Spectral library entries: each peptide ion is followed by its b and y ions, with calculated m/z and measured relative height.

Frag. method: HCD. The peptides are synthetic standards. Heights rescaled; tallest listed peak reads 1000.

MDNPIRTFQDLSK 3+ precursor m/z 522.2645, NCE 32
MZ 147.113; height 230; assignment y1
MZ 234.145; height 400; assignment y2
MZ 247.075; height 360; assignment b2
MZ 347.229; height 240; assignment y3
MZ 361.118; height 70; assignment b3
MZ 462.256; height 70; assignment y4
MZ 497.769; height 50; assignment y8^2+
MZ 554.311; height 70; assignment y9^2+
MZ 590.314; height 50; assignment y5
MZ 602.838; height 930; assignment y10^2+
MZ 659.859; height 820; assignment y11^2+
MZ 717.373; height 1000; assignment y12^2+
MZ 737.383; height 20; assignment y6
MZ 838.430; height 40; assignment y7
MZ 994.532; height 20; assignment y8
MZ 1204.668; height 10; assignment y10

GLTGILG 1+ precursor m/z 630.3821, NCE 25
MZ 189.123; height 60; assignment y2
MZ 302.207; height 40; assignment y3
MZ 329.182; height 250; assignment b4
MZ 359.229; height 70; assignment y4
MZ 442.266; height 1000; assignment b5
MZ 555.350; height 510; assignment b6

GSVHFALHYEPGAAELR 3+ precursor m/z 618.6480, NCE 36
MZ 145.061; height 20; assignment b2
MZ 175.119; height 170; assignment y1
MZ 288.203; height 350; assignment y2
MZ 357.201; height 180; assignment y7^2+
MZ 381.188; height 110; assignment b4
MZ 417.246; height 30; assignment y3
MZ 425.222; height 280; assignment b8^2+
MZ 488.283; height 70; assignment y4
MZ 506.754; height 40; assignment b9^2+
MZ 528.257; height 80; assignment b5
MZ 559.320; height 70; assignment y5
MZ 571.783; height 70; assignment y10^2+
MZ 599.294; height 170; assignment b6
MZ 616.341; height 240; assignment y6
MZ 712.378; height 220; assignment b7
MZ 713.394; height 1000; assignment y7
MZ 737.378; height 20; assignment y13^2+
MZ 842.437; height 130; assignment y8
MZ 849.437; height 70; assignment b8
MZ 1005.500; height 140; assignment y9
MZ 1142.559; height 40; assignment y10
MZ 1326.680; height 10; assignment y12

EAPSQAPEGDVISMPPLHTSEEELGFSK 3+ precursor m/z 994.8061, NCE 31
MZ 147.113; height 80; assignment y1
MZ 201.087; height 150; assignment b2
MZ 234.145; height 260; assignment y2
MZ 381.213; height 110; assignment y3
MZ 385.172; height 300; assignment b4
MZ 438.235; height 240; assignment y4
MZ 513.230; height 60; assignment b5
MZ 551.319; height 180; assignment y5
MZ 584.267; height 130; assignment b6
MZ 632.296; height 50; assignment y11^2+
MZ 737.365; height 100; assignment y13^2+
MZ 785.891; height 950; assignment y14^2+
MZ 809.404; height 60; assignment y7
MZ 894.927; height 80; assignment y16^2+
MZ 938.447; height 50; assignment y8
MZ 951.469; height 100; assignment y17^2+
MZ 1001.004; height 60; assignment y18^2+
MZ 1025.479; height 130; assignment y9
MZ 1087.028; height 70; assignment y20^2+
MZ 1087.507; height 50; assignment b21^2+
MZ 1126.526; height 220; assignment y10
MZ 1151.549; height 60; assignment y21^2+
MZ 1200.075; height 570; assignment y22^2+
MZ 1235.594; height 120; assignment y23^2+
MZ 1263.585; height 230; assignment y11
MZ 1473.722; height 180; assignment y13
MZ 1570.775; height 1000; assignment y14
MZ 1701.815; height 90; assignment y15
MZ 1788.847; height 100; assignment y16
MZ 1901.931; height 50; assignment y17

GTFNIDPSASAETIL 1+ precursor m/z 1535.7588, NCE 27
MZ 420.188; height 40; assignment b4
MZ 533.272; height 110; assignment b5
MZ 648.299; height 160; assignment b6
MZ 745.352; height 60; assignment b7
MZ 832.384; height 130; assignment b8
MZ 888.467; height 1000; assignment y9
MZ 903.421; height 380; assignment b9
MZ 990.453; height 210; assignment b10
MZ 1003.494; height 100; assignment y10
MZ 1061.490; height 220; assignment b11
MZ 1116.578; height 30; assignment y11
MZ 1190.532; height 250; assignment b12
MZ 1291.580; height 290; assignment b13
MZ 1377.690; height 20; assignment y13
MZ 1404.664; height 430; assignment b14

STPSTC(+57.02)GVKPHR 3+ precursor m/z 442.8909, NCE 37
MZ 175.119; height 620; assignment y1
MZ 189.087; height 360; assignment b2
MZ 205.119; height 50; assignment y3^2+
MZ 286.140; height 70; assignment b3
MZ 312.178; height 120; assignment y2
MZ 409.231; height 1000; assignment y3
MZ 427.227; height 140; assignment y7^2+
MZ 477.751; height 130; assignment y8^2+
MZ 521.267; height 340; assignment y9^2+
MZ 537.326; height 490; assignment y4
MZ 569.793; height 130; assignment y10^2+
MZ 636.394; height 90; assignment y5
MZ 693.415; height 490; assignment y6
MZ 853.446; height 300; assignment y7
MZ 954.494; height 170; assignment y8
MZ 1041.526; height 230; assignment y9

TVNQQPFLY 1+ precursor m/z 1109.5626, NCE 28
MZ 201.123; height 110; assignment b2
MZ 295.165; height 130; assignment y2
MZ 315.166; height 150; assignment b3
MZ 442.234; height 60; assignment y3
MZ 443.225; height 360; assignment b4
MZ 539.286; height 1000; assignment y4
MZ 571.283; height 710; assignment b5
MZ 667.345; height 130; assignment y5
MZ 668.336; height 40; assignment b6
MZ 795.404; height 30; assignment y6
MZ 815.405; height 130; assignment b7
MZ 909.446; height 20; assignment y7
MZ 928.489; height 190; assignment b8

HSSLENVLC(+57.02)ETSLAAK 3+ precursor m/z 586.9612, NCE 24
MZ 147.113; height 60; assignment y1
MZ 218.150; height 50; assignment y2
MZ 225.098; height 10; assignment b2
MZ 277.632; height 30; assignment b5^2+
MZ 289.187; height 60; assignment y3
MZ 334.654; height 130; assignment b6^2+
MZ 384.188; height 320; assignment b7^2+
MZ 402.271; height 40; assignment y4
MZ 425.214; height 60; assignment b4
MZ 440.216; height 270; assignment y8^2+
MZ 440.730; height 130; assignment b8^2+
MZ 489.303; height 70; assignment y5
MZ 496.758; height 210; assignment y9^2+
MZ 520.745; height 20; assignment b9^2+
MZ 554.257; height 100; assignment b5
MZ 590.351; height 180; assignment y6
MZ 635.790; height 10; assignment b11^2+
MZ 668.300; height 740; assignment b6
MZ 719.393; height 340; assignment y7
MZ 767.368; height 890; assignment b7
MZ 879.424; height 1000; assignment y8
MZ 992.508; height 350; assignment y9
MZ 1040.483; height 20; assignment b9
MZ 1091.577; height 10; assignment y10
MZ 1169.526; height 10; assignment b10

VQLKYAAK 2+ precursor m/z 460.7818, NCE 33
MZ 147.113; height 760; assignment y1
MZ 218.150; height 260; assignment y2
MZ 228.134; height 790; assignment b2
MZ 289.187; height 280; assignment y3
MZ 341.218; height 80; assignment b3
MZ 411.248; height 160; assignment y7^2+
MZ 452.250; height 600; assignment y4
MZ 580.345; height 430; assignment y5
MZ 632.377; height 60; assignment b5
MZ 693.429; height 1000; assignment y6
MZ 703.414; height 60; assignment b6
MZ 774.451; height 50; assignment b7
MZ 821.488; height 210; assignment y7

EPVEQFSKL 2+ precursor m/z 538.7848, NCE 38
MZ 132.102; height 209; assignment y1
MZ 227.103; height 60; assignment b2
MZ 260.197; height 1000; assignment y2
MZ 326.171; height 104; assignment b3
MZ 347.229; height 836; assignment y3
MZ 474.263; height 75; assignment y8^2+
MZ 494.297; height 627; assignment y4
MZ 583.272; height 30; assignment b5
MZ 622.356; height 269; assignment y5
MZ 751.398; height 507; assignment y6
MZ 850.467; height 269; assignment y7
MZ 947.520; height 30; assignment y8

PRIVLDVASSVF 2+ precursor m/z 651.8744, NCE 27
MZ 166.086; height 423; assignment y1
MZ 254.161; height 19; assignment b2
MZ 265.155; height 481; assignment y2
MZ 347.716; height 96; assignment b6^2+
MZ 352.187; height 38; assignment y3
MZ 367.245; height 19; assignment b3
MZ 397.250; height 539; assignment b7^2+
MZ 432.769; height 1000; assignment b8^2+
MZ 439.219; height 58; assignment y4
MZ 476.285; height 250; assignment b9^2+
MZ 510.256; height 38; assignment y5
MZ 519.801; height 173; assignment b10^2+
MZ 569.335; height 38; assignment b11^2+
MZ 579.398; height 154; assignment b5
MZ 694.425; height 442; assignment b6
MZ 793.493; height 596; assignment b7
MZ 864.530; height 539; assignment b8
MZ 951.562; height 289; assignment b9
MZ 1038.594; height 827; assignment b10
MZ 1137.663; height 269; assignment b11

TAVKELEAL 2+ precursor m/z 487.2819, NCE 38
MZ 132.102; height 1000; assignment y1
MZ 173.092; height 580; assignment b2
MZ 203.139; height 410; assignment y2
MZ 272.160; height 100; assignment b3
MZ 321.695; height 10; assignment b6^2+
MZ 332.182; height 10; assignment y3
MZ 400.255; height 50; assignment b4
MZ 529.298; height 260; assignment b5
MZ 642.382; height 200; assignment b6
MZ 702.403; height 70; assignment y6
MZ 771.425; height 110; assignment b7
MZ 801.472; height 50; assignment y7
MZ 842.462; height 40; assignment b8

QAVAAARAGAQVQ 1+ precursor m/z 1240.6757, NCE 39
MZ 147.076; height 212; assignment y1
MZ 200.103; height 1000; assignment b2
MZ 246.145; height 200; assignment y2
MZ 299.171; height 859; assignment b3
MZ 370.208; height 482; assignment b4
MZ 441.246; height 235; assignment b5
MZ 512.283; height 165; assignment b6
MZ 668.384; height 365; assignment b7
MZ 729.400; height 118; assignment y7
MZ 800.437; height 129; assignment y8
MZ 867.480; height 94; assignment b10
MZ 995.538; height 271; assignment b11
MZ 1094.607; height 200; assignment b12
MZ 1112.617; height 765; assignment y12

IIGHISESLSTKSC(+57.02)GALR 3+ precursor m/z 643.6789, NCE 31
MZ 175.119; height 330; assignment y1
MZ 227.175; height 160; assignment b2
MZ 288.203; height 50; assignment y2
MZ 396.213; height 130; assignment y7^2+
MZ 416.262; height 70; assignment y4
MZ 421.256; height 270; assignment b4
MZ 446.737; height 60; assignment y8^2+
MZ 490.253; height 80; assignment y9^2+
MZ 519.285; height 40; assignment b10^2+
MZ 534.340; height 60; assignment b5
MZ 576.292; height 200; assignment y5
MZ 590.311; height 180; assignment y11^2+
MZ 654.832; height 120; assignment y12^2+
MZ 663.324; height 780; assignment y6
MZ 698.348; height 800; assignment y13^2+
MZ 754.891; height 790; assignment y14^2+
MZ 791.419; height 240; assignment y7
MZ 823.420; height 160; assignment y15^2+
MZ 837.446; height 60; assignment b8
MZ 851.931; height 1000; assignment y16^2+
MZ 892.467; height 150; assignment y8
MZ 908.473; height 150; assignment y17^2+
MZ 979.499; height 200; assignment y9
MZ 1092.583; height 50; assignment y10
MZ 1395.690; height 50; assignment y13